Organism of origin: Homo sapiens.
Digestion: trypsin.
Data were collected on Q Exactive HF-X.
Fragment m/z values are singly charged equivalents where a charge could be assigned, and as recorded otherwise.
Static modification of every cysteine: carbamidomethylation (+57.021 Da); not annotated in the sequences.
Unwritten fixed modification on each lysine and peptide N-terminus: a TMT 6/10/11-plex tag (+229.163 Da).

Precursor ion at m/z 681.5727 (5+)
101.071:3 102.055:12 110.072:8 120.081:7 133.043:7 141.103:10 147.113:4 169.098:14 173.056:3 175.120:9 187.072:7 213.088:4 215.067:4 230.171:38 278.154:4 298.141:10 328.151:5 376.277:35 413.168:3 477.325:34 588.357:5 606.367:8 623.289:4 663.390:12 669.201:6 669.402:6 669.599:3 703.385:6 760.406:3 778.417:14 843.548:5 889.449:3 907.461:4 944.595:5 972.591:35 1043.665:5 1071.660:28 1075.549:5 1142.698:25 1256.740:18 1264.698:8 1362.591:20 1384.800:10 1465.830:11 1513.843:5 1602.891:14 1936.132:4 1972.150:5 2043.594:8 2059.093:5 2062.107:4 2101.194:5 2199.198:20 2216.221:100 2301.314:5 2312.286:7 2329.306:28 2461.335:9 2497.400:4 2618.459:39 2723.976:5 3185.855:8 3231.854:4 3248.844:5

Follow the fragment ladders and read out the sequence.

The precursor has m/z 681.5727 and charge 5+, which gives a neutral mass of 3402.827 Da.

Reading the y ions from the C-terminus, with water plus a proton (19.018) as the start:
y1 376.277: +357.259 = K(+229.16)
y2 477.325: +101.048 = T
y3 606.367: +129.042 = E
y4 663.390: +57.023 = G
y5 778.417: +115.027 = a gap consistent with D
y6 907.461: +129.044 = E
y8 1075.549: +168.088 = a mass that would fit A + P
Step from the final y ion to the whole peptide (MH+): 2328.29 = an unassigned stretch

Stepping through the b ions from the N-terminus, beginning from a proton (1.007):
b(n) 843.548: +842.541 = an unassigned stretch
b(n) 972.591: +129.043 = E
b(n) 1071.660: +99.069 = V
b(n) 1142.698: +71.038 = A
b(n) 1256.740: +114.042 = N
b(n) 1384.800: +128.060 = Q
b(n) 1513.843: +129.043 = E
b(n) 1972.150: +458.307 = a mass that would fit K(+229.16) + T
b(n) 2101.194: +129.044 = E
b(n) 2216.221: +115.027 = D
b(n) 2329.306: +113.085 = L/I
b(n) 2497.400: +168.094 = a mass that would fit A + P

Partial sequence: (842.541 Da)EVANQE(458.307 Da)EDL(168.094 Da)E(115.027 Da)GETK. L = Leu or Ile.

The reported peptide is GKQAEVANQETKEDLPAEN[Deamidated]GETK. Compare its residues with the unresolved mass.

[TMT6plex]-GK[TMT6plex]QA accounts for the 842.541 gap (calc. 842.538).
TK[TMT6plex] accounts for the 458.307 gap (calc. 458.306).
PA accounts for the 168.094 gap (calc. 168.090).
N[Deamidated] accounts for the 115.027 gap (calc. 115.027).
Calculated mass 3402.829 Da; observed 3402.827 Da.

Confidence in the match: firm
Fragment assignments:
y1 376.277
y2 477.325
y3 606.367
y4 663.390
y5 778.417
y6 907.461
y8 1075.549
b4 843.548
b5 972.591
b6 1071.660
b7 1142.698
b8 1256.740
b9 1384.800
b10 1513.843
b12 1972.150
b13 2101.194
b14 2216.221
b15 2329.306
b17 2497.400
y3-H2O 588.357
y5-H2O 760.406
y6-H2O 889.449
b14-NH3 2199.198
b15-NH3 2312.286
a5 944.595
a6 1043.665
a15 2301.314
internal PA-CO 141.103
internal PA 169.098
internal N[Deamidated]G 173.056
internal GE 187.072
internal PAE 298.141
internal PAEN[Deamidated] 413.168
internal TKED 703.385
Q immonium 101.071
E immonium 102.055
tag ion 230.171